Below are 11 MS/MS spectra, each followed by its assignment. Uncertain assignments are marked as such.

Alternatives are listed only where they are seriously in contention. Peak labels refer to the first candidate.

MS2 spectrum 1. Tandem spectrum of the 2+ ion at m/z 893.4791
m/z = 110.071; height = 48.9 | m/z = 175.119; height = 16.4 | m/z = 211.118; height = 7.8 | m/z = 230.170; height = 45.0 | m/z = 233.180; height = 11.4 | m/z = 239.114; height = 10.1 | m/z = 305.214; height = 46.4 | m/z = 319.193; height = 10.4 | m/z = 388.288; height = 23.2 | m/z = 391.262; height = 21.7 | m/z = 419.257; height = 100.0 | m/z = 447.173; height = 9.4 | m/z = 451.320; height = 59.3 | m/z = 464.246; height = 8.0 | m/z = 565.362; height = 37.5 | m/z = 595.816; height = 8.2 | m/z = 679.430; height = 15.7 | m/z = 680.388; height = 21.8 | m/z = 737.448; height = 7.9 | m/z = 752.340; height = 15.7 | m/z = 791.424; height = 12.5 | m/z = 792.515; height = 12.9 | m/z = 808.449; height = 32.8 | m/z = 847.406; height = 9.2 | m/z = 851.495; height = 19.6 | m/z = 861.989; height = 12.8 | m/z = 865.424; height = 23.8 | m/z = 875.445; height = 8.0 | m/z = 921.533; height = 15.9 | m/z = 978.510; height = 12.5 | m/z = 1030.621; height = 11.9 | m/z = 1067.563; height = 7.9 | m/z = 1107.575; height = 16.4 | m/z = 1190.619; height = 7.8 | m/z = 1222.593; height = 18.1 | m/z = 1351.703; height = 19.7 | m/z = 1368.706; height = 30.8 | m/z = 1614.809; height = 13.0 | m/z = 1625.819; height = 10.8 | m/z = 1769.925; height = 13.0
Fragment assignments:
mz,ion
451.32,y1 +K[+304.2071]
565.36,y2 +N
680.39,y3 +D
808.45,y4 +Q
921.53,y5 +I
419.26,b1 +[+304.2071]-N
752.34,b4 +PC[+45.9877]S
865.42,b5 +L
978.51,b6 +I
791.42,y4-NH3
847.41,b5-H2O
391.26,a1
447.17,int. PC[+45.9877]SL
305.21,intact tag
Best hit: [+304.2071]-NPC[+45.9877]SLIQDNK[+304.2071] (good)
Source protein: Potassium channel tetramerisation domain containing 12b (Kctd12b, Q8C7J6); Species: Mus musculus

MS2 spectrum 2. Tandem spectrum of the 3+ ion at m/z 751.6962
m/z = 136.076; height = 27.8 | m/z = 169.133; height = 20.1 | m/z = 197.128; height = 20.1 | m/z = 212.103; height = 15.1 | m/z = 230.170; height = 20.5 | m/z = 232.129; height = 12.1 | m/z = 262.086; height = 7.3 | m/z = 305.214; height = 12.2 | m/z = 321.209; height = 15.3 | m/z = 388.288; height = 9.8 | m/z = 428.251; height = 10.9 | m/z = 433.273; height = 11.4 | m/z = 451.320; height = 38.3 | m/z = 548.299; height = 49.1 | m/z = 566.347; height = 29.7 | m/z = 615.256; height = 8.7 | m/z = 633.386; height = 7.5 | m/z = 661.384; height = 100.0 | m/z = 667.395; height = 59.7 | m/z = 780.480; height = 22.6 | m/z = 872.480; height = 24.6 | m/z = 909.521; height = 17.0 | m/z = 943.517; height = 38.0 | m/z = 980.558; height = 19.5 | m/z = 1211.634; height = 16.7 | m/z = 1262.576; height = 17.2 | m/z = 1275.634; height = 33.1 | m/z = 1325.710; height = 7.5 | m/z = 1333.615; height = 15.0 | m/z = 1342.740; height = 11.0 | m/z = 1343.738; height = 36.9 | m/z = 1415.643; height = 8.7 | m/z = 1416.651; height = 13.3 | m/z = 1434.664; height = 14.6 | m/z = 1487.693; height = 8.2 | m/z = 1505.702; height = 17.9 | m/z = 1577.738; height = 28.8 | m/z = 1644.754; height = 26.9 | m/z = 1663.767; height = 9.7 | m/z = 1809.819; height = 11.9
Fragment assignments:
mz,ion
232.13,y2 +VN
428.25,y4 +PV
1415.64,b10-H2O
1416.65,b10-NH3
1487.69,b11-NH3
1644.75,b13-H2O
136.08,imm(Y)
305.21,intact tag
Best hit: [+304.2071]-DRDNHC[+45.9877]GLATAASYPVVN (tentative)

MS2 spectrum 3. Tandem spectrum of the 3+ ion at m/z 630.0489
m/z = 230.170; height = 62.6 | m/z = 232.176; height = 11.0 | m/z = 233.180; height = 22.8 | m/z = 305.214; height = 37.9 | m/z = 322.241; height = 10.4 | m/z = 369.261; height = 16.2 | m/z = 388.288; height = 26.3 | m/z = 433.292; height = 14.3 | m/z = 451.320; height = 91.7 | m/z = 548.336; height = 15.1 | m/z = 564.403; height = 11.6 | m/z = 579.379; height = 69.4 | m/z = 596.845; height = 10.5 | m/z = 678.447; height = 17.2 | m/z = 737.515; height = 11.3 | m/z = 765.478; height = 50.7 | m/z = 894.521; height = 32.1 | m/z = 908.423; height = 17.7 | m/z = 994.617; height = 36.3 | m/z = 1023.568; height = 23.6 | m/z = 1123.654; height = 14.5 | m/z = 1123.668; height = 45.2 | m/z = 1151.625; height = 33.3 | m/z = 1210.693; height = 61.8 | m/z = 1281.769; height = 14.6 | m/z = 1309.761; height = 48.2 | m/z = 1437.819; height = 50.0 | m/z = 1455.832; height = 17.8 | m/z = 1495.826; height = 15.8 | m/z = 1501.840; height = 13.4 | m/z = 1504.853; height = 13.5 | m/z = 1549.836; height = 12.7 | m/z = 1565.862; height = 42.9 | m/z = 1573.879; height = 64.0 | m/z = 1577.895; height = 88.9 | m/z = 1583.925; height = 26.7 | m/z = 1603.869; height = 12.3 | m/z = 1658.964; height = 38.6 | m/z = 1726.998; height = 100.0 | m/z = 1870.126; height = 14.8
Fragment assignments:
mz,ion
451.32,y1 +K[TMTpro]
579.38,y2 +Q
678.45,y3 +V
765.48,y4 +S
894.52,y5 +E
1023.57,y6 +E
1151.63,y7 +Q
737.52,b1 +[TMTpro]-K[TMTpro]
369.26,b1++
433.29,b2++ +Q
994.62,b3 +E
1123.65,b4 +E
1210.69,b5 +S
1309.76,b6 +V
1437.82,b7 +Q
596.85,b5-H2O++
1281.77,a6
305.21,intact tag
Best hit: [TMTpro]-K[TMTpro]QEESVQK[TMTpro] (firm)
Theoretical neutral mass: 1887.1247 Da; Bonds covered: 7 of 7; Source protein: ATPase family AAA domain-containing protein 3A (Atad3a, Q925I1); Species: Mus musculus; Residues whose order the peaks leave open: none

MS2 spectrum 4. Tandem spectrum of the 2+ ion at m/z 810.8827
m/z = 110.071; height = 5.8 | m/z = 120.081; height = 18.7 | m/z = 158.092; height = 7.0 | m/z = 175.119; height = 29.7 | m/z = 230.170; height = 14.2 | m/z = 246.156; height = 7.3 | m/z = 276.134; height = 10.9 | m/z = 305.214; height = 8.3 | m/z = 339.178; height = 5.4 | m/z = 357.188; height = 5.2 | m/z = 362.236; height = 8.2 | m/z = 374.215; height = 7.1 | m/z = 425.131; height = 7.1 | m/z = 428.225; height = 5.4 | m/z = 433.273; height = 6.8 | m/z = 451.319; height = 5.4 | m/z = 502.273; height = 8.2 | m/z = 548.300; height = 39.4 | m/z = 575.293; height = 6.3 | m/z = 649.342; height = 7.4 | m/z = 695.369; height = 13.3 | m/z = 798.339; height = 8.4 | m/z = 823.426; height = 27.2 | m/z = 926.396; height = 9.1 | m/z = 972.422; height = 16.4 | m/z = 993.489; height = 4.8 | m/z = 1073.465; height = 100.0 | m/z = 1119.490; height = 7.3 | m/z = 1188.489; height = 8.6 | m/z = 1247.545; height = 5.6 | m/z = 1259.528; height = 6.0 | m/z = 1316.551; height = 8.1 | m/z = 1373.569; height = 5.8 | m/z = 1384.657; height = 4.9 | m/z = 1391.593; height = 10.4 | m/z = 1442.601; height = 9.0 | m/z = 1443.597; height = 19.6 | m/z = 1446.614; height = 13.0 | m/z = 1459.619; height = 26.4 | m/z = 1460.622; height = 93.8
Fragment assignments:
mz,ion
175.12,y1 +R
246.16,y2 +A
374.22,y3 +Q
502.27,y4 +Q
649.34,y5 +F
798.34,y6 +C[+45.9877]
926.40,y7 +Q
1073.47,y8 +F
1188.49,y9 +D
1259.53,y10 +A
362.24,b1 +[+304.2071]-G
433.27,b2 +A
548.30,b3 +D
695.37,b4 +F
823.43,b5 +Q
972.42,b6 +C[+45.9877]
1119.49,b7 +F
1247.55,b8 +Q
158.09,y1-NH3
357.19,y3-NH3
276.13,int. FQ
425.13,int. FQC[+45.9877]
120.08,imm(F)
305.21,intact tag
Best hit: [+304.2071]-GADFQC[+45.9877]FQQAR (good)
Source protein: Collagen alpha-1(XVIII) chain (Col18a1, P39061); Species: Mus musculus

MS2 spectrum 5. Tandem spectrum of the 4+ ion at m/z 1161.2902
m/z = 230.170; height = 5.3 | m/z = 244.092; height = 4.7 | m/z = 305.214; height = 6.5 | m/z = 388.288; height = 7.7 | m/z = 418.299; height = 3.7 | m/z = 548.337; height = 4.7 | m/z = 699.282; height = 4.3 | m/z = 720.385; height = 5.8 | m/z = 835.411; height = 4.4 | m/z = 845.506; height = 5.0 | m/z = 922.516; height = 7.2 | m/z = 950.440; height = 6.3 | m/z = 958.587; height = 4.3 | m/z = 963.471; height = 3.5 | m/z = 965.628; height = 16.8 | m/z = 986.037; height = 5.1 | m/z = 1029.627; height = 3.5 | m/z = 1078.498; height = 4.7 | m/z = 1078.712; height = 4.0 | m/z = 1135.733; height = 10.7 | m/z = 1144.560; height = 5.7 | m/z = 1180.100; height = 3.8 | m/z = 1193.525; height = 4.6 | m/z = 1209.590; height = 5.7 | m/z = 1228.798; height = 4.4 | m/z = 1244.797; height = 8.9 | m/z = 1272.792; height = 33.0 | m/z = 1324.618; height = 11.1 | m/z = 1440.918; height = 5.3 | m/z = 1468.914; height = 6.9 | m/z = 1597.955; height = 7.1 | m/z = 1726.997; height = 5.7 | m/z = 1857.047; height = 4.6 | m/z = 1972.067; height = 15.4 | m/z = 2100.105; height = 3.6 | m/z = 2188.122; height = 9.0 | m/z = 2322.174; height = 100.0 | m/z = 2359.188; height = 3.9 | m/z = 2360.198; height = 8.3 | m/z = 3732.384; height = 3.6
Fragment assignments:
mz,ion
922.52,y5
1209.59,y8 +DGD
1324.62,y9 +D
418.30,b1 +[TMTpro]-L
965.63,b3 +K[TMTpro]D
1078.71,b4 +L
1135.73,b5 +G
1272.79,b6 +H
1468.91,b8 +PV
1597.96,b9 +E
1727.00,b10 +E
986.04,b12++ +ED
2100.11,b13 +E
2359.19,b16 +SGD
1180.10,b16++
1244.80,a6
1440.92,a8
699.28,int. PVEEED
720.39,int. DGDK[TMTpro]
305.21,intact tag
2360.20,b16 isotope
Best hit: [TMTpro]-LK[TMTpro]DLGHPVEEEDESGDQEDDDDEIDDGDK[TMTpro]DQDI (good)
Theoretical neutral mass: 4641.1307 Da; Bonds covered: 14 of 32; Source protein: General vesicular transport factor p115 (Uso1, Q9Z1Z0); Species: Mus musculus; Residues whose order the peaks leave open: K2-D3, P7-V8, E11-D12, S14-D16, Q17-I24, D26-D28, K29-I33

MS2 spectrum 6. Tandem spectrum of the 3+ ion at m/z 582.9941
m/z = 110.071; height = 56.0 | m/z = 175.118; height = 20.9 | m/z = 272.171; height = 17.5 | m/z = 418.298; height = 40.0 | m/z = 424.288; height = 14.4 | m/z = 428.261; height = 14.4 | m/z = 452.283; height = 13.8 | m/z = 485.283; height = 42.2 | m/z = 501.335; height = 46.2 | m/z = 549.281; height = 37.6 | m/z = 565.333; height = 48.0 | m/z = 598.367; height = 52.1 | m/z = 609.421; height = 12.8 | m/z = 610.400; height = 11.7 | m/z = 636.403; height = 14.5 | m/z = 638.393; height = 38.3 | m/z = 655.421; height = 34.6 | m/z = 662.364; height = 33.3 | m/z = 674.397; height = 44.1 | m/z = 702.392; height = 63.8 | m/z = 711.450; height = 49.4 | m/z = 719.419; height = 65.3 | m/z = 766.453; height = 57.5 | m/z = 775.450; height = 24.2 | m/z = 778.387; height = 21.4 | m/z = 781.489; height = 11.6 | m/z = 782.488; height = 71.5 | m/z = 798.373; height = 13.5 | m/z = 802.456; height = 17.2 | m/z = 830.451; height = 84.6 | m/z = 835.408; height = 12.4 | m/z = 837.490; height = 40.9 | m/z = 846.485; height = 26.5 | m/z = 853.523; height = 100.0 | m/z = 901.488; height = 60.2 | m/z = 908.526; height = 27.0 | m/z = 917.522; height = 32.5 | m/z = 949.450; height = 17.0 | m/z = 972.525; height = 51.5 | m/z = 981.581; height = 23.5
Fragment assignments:
mz,ion
175.12,y1 +R
549.28,y5
662.36,y6 +L
775.45,y7 +L
846.49,y8 +A
917.52,y9 +A
418.30,b1 +[TMTpro]-L
565.33,b2 +M[Oxidation]
702.39,b3 +H
830.45,b4 +Q
901.49,b5 +A
972.53,b6 +A
428.26,y4-CH4SO
485.28,y5-CH4SO
598.37,y6-CH4SO
711.45,y7-CH4SO
782.49,y8-CH4SO
853.52,y9-CH4SO
981.58,y10-CH4SO
501.34,b2-CH4SO
638.39,b3-CH4SO
766.45,b4-CH4SO
837.49,b5-CH4SO
908.53,b6-CH4SO
674.40,a3
802.46,a4
110.07,imm(H)
Best hit: [TMTpro]-LM[Oxidation]HQAALLGGM[Oxidation]IR (firm)
Theoretical neutral mass: 1745.9605 Da; Bonds covered: 9 of 12; Source protein: Thioredoxin reductase 2, mitochondrial (Txnrd2, Q9JLT4); Species: Mus musculus; Residues whose order the peaks leave open: G9-I12

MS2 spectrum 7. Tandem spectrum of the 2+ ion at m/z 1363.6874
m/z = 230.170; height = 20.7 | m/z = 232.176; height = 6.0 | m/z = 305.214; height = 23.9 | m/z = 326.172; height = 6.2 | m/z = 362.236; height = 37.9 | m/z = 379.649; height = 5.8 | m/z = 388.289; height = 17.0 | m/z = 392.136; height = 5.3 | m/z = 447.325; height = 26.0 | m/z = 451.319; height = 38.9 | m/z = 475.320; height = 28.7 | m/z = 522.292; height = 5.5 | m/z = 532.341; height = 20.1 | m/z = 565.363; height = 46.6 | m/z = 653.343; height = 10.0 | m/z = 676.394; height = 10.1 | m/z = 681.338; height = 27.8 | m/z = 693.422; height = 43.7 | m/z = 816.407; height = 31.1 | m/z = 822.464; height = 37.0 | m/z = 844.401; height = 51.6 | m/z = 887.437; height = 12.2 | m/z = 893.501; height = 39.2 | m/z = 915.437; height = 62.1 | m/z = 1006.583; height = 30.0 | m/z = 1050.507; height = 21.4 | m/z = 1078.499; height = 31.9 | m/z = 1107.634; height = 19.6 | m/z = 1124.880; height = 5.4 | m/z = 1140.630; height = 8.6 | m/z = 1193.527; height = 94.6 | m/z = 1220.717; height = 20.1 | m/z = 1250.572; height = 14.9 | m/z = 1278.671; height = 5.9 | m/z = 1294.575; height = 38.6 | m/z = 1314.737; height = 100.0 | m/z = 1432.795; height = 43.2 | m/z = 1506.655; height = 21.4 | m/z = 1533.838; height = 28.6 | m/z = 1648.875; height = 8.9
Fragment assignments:
mz,ion
451.32,y1 +K[+304.2071]
565.36,y2 +N
693.42,y3 +Q
822.46,y4 +E
893.50,y5 +A
1006.58,y6 +L
1107.63,y7 +T
1220.72,y8 +L
1432.80,y10 +PD
1533.84,y11 +T
1648.88,y12 +D
362.24,b1 +[+304.2071]-G
475.32,b2 +I
532.34,b3 +G
681.34,b4 +C[+45.9877]
844.40,b5 +Y
915.44,b6 +A
1078.50,b7 +Y
1193.53,b8 +D
1294.58,b9 +T
1506.66,b11 +PD
676.39,y3-NH3
447.33,a2
653.34,a4
816.41,a5
1050.51,a7
326.17,int. PDL
305.21,intact tag
Best hit: [+304.2071]-GIGC[+45.9877]YAYDTPDLTLAEQNK[+304.2071] (good)
Source protein: Nebulin (Neb, A0A571BF58); Species: Mus musculus

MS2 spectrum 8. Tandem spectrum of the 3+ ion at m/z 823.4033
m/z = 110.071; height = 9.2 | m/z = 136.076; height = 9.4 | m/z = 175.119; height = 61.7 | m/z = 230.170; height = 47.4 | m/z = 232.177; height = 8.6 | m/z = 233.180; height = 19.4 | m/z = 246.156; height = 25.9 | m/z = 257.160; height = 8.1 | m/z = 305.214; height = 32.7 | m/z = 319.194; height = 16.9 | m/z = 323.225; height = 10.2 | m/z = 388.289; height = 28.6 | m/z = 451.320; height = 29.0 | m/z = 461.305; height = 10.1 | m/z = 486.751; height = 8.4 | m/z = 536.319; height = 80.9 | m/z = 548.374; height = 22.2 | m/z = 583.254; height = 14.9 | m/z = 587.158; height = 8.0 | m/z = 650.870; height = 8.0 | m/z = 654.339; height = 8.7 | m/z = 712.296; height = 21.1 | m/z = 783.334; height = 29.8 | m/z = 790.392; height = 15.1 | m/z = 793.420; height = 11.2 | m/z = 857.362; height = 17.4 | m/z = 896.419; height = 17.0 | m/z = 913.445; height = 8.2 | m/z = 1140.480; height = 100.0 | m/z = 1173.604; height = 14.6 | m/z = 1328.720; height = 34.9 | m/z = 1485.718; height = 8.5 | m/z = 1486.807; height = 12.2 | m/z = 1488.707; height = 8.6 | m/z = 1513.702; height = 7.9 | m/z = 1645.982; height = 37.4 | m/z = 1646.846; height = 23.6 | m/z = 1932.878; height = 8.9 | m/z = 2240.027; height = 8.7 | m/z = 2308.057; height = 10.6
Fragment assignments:
mz,ion
175.12,y1 +R
536.32,y4 +YVV
857.36,y7 +C[+45.9877]GD
1140.48,y10 +PGE
583.25,b2 +[+304.2071]-C[+45.9877]E
712.30,b3 +E
783.33,b4 +A
896.42,b5 +L
1328.72,b6 +K[+304.2071]
1932.88,b12
257.16,y2-NH3
136.08,imm(Y)
305.21,intact tag
Best hit: [+304.2071]-C[+45.9877]EEALK[+304.2071]PGEC[+45.9877]GDYVVR (good)
Source protein: Collagen alpha-1(XXVIII) chain (Col28a1, Q2UY11); Species: Mus musculus

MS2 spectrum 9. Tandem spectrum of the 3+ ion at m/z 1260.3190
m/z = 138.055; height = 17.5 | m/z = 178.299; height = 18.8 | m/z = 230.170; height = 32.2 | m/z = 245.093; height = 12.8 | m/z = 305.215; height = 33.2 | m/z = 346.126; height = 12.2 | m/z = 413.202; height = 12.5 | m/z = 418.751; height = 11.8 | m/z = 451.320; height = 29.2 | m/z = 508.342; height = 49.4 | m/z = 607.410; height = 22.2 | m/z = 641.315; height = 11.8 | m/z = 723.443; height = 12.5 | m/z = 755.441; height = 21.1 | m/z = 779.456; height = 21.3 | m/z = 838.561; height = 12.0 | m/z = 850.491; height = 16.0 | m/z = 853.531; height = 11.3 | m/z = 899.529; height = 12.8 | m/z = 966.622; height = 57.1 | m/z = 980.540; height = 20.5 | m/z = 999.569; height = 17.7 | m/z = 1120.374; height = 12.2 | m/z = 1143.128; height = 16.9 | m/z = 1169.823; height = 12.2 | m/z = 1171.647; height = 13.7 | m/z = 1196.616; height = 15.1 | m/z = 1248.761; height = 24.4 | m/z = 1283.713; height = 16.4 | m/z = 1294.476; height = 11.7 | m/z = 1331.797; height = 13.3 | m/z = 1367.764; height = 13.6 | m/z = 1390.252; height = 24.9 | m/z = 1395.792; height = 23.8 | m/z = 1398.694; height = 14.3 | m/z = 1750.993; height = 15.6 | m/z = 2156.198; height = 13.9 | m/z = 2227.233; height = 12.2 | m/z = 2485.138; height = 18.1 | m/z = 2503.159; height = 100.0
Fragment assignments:
mz,ion
451.32,y1 +K[TMTpro]
508.34,y2 +G
607.41,y3 +V
779.46,y5 +GD
850.49,y6 +A
838.56,b2 +[TMTpro]-TK[TMTpro]
966.62,b3 +Q
1248.76,b6 +PAN
1395.79,b7 +M[Oxidation]
1750.99,b10 +ILE
1331.80,b7-CH4SO
346.13,int. ESE
305.22,intact tag
Best hit: [TMTpro]-TK[TMTpro]QPANM[Oxidation]ILETGQESETTSEEAGDVGK[TMTpro] (good)
Theoretical neutral mass: 3777.9400 Da; Bonds covered: 10 of 26; Source protein: Transport and Golgi organization protein 1 homolog (Mia3, Q8BI84); Species: Mus musculus; Residues whose order the peaks leave open: T1-K2, P4-N6, I8-E10, T11-E21, G23-D24

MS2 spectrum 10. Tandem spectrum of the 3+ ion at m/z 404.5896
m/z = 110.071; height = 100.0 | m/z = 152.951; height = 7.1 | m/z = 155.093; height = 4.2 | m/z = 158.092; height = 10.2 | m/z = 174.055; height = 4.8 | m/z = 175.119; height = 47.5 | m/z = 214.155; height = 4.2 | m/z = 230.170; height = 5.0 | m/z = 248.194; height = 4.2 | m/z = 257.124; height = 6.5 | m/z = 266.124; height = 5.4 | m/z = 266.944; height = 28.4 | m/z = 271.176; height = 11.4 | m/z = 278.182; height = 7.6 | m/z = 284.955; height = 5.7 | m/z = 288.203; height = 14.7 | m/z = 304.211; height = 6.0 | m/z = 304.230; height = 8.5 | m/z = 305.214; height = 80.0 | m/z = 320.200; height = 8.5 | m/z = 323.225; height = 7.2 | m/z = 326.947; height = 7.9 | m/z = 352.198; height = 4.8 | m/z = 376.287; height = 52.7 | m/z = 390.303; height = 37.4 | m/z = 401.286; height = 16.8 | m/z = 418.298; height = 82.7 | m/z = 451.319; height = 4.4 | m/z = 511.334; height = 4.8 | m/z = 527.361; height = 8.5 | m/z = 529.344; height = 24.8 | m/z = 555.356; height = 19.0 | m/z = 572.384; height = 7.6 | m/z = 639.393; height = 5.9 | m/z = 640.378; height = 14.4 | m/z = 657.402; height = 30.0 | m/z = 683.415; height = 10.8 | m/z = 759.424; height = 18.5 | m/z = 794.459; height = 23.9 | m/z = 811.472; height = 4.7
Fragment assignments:
mz,ion
175.12,y1 +R
288.20,y2 +I
401.29,y3 +I
529.34,y4 +Q
657.40,y5 +Q
794.46,y6 +H
418.30,b1 +[TMTpro]-I
555.36,b2 +H
278.18,b2++
683.42,b3 +Q
811.47,b4 +Q
158.09,y1-NH3
271.18,y2-NH3
511.33,y4-H2O
640.38,y5-NH3
390.30,a1
527.36,a2
257.12,int. QQ
266.12,int. HQ
110.07,imm(H)
305.21,intact tag
Best hit: [TMTpro]-IHQQIIR (firm)
Theoretical neutral mass: 1210.7471 Da; Bonds covered: 6 of 6; Source protein: Microtubule-actin cross-linking factor 1, isoforms 6/7 (Macf1, Q69ZZ9); Species: Mus musculus; Residues whose order the peaks leave open: none

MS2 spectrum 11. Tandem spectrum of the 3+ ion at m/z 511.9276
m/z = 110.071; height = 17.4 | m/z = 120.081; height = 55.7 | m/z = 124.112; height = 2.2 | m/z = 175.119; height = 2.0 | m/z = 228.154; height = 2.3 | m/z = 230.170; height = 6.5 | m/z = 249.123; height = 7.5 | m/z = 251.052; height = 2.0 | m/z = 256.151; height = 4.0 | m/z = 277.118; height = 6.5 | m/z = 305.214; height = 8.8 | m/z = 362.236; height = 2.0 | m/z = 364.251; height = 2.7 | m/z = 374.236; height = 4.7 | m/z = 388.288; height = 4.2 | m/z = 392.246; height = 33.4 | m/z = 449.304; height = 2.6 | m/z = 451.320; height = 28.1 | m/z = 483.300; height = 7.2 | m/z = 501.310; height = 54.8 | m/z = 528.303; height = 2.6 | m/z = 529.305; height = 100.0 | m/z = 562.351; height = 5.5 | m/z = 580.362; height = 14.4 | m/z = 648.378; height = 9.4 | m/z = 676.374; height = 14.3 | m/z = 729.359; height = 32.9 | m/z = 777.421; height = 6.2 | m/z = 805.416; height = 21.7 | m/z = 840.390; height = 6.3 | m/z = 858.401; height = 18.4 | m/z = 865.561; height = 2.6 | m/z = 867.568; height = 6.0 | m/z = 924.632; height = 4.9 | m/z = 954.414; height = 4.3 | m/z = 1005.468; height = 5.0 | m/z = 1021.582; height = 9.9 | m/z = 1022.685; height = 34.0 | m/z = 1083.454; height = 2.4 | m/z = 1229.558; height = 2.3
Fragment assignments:
mz,ion
451.32,y1 +K[+304.2071]
580.36,y2 +E
729.36,y3 +C[+45.9877]
858.40,y4 +E
1005.47,y5 +F
392.25,b1 +[+304.2071]-S
529.31,b2 +H
676.37,b3 +F
805.42,b4 +E
954.41,b5 +C[+45.9877]
1083.45,b6 +E
562.35,y2-H2O
840.39,y4-H2O
256.15,b2-H2O++
364.25,a1
501.31,a2
648.38,a3
777.42,a4
249.12,int. FE-CO
277.12,int. FE
110.07,imm(H)
120.08,imm(F)
305.21,intact tag
Best hit: [+304.2071]-SHFEC[+45.9877]EK[+304.2071] (good)
Source protein: Tight junction protein 2 (Tjp2, Q9Z0U1); Species: Mus musculus

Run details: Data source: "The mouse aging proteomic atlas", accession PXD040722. The analysed material came from Mus musculus. The digesting enzyme was trypsin. The experiment used Orbitrap Fusion Lumos as its mass spectrometer.